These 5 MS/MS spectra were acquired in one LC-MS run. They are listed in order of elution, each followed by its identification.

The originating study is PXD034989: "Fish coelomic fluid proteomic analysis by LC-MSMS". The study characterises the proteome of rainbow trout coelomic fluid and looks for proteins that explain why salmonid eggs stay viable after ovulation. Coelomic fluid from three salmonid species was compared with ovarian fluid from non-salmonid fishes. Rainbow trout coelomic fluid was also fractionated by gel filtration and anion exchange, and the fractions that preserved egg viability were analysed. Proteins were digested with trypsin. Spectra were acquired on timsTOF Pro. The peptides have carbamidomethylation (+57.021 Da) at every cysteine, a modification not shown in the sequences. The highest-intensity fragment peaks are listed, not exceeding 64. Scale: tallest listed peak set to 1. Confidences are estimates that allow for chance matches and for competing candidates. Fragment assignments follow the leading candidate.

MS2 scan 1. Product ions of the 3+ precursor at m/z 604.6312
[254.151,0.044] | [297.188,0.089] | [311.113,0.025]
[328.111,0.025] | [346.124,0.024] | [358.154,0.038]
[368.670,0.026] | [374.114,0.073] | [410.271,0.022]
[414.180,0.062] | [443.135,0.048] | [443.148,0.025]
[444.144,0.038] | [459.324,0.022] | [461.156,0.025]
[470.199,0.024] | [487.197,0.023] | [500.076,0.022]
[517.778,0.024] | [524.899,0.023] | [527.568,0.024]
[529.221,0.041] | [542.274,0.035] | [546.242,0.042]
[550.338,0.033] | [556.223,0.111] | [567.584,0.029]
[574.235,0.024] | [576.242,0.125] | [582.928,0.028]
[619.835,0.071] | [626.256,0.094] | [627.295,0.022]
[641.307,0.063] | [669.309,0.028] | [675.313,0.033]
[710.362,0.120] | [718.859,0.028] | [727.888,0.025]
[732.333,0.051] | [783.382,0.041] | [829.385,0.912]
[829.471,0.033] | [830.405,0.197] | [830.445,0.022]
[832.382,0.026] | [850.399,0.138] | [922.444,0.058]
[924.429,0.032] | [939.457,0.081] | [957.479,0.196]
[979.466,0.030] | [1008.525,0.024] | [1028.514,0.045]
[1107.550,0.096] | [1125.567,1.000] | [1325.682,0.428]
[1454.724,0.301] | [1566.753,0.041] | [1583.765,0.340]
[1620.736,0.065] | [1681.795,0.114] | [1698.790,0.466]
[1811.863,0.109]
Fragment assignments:
y5	576.242
y6 +V	675.313
y7 +G	732.333
y8 +P	829.385
y9 +K	957.479
y10 +A	1028.514
y11 +P	1125.567
y12²⁺ +L	619.835
y13 +S	1325.682
y14 +E	1454.724
y15 +E	1583.765
y16 +D	1698.790
b3 +LDE	358.154
b4 +E	487.197
b5 +S	574.235
y9-H2O	939.457
y11-H2O	1107.550
y14-H2O²⁺	718.859
y15-NH3	1566.753
y15-H2O²⁺	783.382
b5-H2O	556.223
b6-H2O	669.309
internal PGV	254.151
internal PAK	297.188
internal EES-H2O	328.111
internal EES	346.124
internal LPAK	410.271
internal PGVC	414.180
internal PGVCPD	626.256
ID: LDEESLPAKPGVCPDGK [very high]
PTMs: only the fixed ones; Chemical formula: C77H126N20O28S; Monoisotopic mass: 1810.8771 Da; Precursor error: -2.9 ppm; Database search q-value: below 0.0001

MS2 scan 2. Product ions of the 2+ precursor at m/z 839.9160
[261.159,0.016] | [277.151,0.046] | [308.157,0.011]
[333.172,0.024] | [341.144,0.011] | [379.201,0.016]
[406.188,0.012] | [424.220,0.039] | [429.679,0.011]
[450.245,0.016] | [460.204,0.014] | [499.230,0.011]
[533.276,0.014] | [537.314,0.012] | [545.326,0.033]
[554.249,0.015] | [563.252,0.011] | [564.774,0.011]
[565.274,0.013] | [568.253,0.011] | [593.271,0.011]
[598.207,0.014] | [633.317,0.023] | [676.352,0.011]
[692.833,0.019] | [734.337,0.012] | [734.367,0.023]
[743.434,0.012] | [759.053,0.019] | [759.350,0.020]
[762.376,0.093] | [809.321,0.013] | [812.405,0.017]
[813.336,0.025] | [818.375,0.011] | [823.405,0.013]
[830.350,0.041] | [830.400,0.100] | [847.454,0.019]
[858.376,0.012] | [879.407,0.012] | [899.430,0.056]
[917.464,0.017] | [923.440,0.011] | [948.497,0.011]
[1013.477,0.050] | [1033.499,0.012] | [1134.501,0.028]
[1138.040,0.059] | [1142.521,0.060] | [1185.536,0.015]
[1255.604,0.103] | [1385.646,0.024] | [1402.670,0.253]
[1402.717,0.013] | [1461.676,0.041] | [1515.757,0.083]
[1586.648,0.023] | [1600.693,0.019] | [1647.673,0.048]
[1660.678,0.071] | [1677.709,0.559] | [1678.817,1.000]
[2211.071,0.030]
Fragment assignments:
y3 +DAK	333.172
y5 +LV	545.326
y7 +GC	762.376
y8 +H	899.430
y9 +N	1013.477
y10 +E	1142.521
y11 +I	1255.604
y12 +F	1402.670
y13 +L	1515.757
b2 +YL	277.151
b3 +F	424.220
b9	1134.501
b12 +LVD	1461.676
y10-NH3²⁺	563.252
y12-NH3	1385.646
y12-H2O²⁺	692.833
prec	1678.817
ID: YLFIENHGCLVDAK [very high]
PTMs: only the fixed ones; Chemical formula: C76H115N19O22S; Monoisotopic mass: 1677.8185 Da; Precursor error: -0.6 ppm; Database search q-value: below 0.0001

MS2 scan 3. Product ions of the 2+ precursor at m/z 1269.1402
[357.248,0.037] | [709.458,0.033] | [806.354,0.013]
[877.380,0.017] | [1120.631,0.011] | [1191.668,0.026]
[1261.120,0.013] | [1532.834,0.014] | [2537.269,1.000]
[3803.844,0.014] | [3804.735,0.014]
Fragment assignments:
y3 +PLK	357.248
y7	709.458
y11	1120.631
y12 +A	1191.668
y16	1532.834
b8	806.354
b9 +A	877.380
prec	2537.269
ID: NEGVAFGMAQAAAQAPDQAPAAIPLK [high]
PTMs: none; Chemical formula: C111H177N31O35S; Monoisotopic mass: 2536.2744 Da; Precursor error: -3.4 ppm; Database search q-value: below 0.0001

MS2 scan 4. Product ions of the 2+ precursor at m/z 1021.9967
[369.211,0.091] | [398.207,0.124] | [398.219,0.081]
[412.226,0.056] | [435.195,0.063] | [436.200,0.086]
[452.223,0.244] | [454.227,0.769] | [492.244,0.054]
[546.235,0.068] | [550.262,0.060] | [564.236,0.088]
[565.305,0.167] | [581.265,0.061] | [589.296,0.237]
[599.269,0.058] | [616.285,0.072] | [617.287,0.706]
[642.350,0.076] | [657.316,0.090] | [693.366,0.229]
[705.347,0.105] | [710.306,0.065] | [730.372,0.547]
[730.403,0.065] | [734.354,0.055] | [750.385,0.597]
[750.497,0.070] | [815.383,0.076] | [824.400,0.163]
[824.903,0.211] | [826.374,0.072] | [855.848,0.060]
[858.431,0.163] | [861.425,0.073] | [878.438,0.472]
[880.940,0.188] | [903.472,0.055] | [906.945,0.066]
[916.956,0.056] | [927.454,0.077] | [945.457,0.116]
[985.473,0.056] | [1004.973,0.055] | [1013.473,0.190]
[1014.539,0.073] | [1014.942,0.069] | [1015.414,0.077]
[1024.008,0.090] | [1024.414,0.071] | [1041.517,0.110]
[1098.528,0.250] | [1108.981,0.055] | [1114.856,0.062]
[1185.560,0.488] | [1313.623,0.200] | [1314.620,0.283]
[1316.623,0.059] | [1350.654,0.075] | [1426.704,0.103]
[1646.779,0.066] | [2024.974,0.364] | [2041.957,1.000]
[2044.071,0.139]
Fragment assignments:
y3 +NYR	452.223
y4 +L	565.305
y5 +Q	693.366
y6 +G	750.385
y7 +Q	878.438
y8 +Y	1041.517
y9 +G	1098.528
y10 +S	1185.560
y11 +Q	1313.623
y11²⁺	657.316
y12 +L	1426.704
y14 +GY	1646.779
b5	454.227
b6 +Y	617.287
b7 +L	730.372
b8 +Q	858.431
b9 +S	945.457
y3-NH3	435.195
y7-NH3	861.425
y12-NH3²⁺	705.347
y14-NH3²⁺	815.383
y16-H2O²⁺	906.945
b9-H2O	927.454
b10-NH3	985.473
a6	589.296
prec-NH3²⁺	1013.473
internal YLQS	492.244
y11 iso1	1314.620
ID: (pyro)-QTAIGYLQSGYQGQLNYR [very high]
PTMs: cyclisation to pyroglutamate on the N-terminus; Chemical formula: C91H135N25O29; Monoisotopic mass: 2041.9858 Da; Precursor error: -3.4 ppm; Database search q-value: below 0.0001

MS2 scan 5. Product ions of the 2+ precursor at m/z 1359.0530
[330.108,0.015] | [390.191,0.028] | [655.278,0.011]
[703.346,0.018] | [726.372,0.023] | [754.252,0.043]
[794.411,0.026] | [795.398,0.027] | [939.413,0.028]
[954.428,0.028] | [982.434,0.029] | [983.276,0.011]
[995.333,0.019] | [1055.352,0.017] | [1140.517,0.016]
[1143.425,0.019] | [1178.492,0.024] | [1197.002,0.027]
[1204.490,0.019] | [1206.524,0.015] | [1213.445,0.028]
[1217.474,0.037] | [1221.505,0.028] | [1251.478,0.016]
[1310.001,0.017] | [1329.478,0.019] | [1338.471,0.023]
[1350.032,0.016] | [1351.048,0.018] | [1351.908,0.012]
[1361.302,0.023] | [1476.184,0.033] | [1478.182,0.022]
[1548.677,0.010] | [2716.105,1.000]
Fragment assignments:
y4	390.191
y8	794.411
y9 +C	954.428
y18²⁺	982.434
y22²⁺	1221.505
b6	754.252
b9 +PGM(ox)	1055.352
b11-H2O	1251.478
prec-H2O²⁺	1350.032
ID: DCNNSYPGM(ox)ITDTMFCAGYLEGGK [high]
PTMs: oxidation on M9; Chemical formula: C113H169N29O41S4; Monoisotopic mass: 2716.0914 Da; Precursor error: +0.0 ppm; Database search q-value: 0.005